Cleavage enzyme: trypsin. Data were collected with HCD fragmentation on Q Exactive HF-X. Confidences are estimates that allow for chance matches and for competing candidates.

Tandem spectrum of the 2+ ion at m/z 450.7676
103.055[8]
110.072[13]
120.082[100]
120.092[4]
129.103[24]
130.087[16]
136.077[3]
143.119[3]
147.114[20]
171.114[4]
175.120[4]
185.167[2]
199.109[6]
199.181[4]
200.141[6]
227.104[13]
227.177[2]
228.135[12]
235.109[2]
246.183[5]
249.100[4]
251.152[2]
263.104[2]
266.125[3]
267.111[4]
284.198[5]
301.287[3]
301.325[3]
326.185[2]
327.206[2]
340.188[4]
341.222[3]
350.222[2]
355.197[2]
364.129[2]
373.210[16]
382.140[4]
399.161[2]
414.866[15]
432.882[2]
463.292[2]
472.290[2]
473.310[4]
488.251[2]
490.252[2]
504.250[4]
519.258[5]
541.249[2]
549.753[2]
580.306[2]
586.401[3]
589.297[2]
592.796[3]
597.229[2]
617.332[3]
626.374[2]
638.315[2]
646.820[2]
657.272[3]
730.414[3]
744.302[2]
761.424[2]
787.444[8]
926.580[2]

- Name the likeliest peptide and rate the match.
  LGLLMPEK [near certain, 99%]

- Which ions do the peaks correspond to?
  129.103 -> y1-H2O | 130.087 -> y1-NH3 | 143.119 -> a2 | 147.114 -> y1 | 171.114 -> b2 | 284.198 -> b3 | 355.197 -> y3-H2O | 373.210 -> y3 | 504.250 -> y4 | 617.332 -> y5 | 730.414 -> y6 | 787.444 -> y7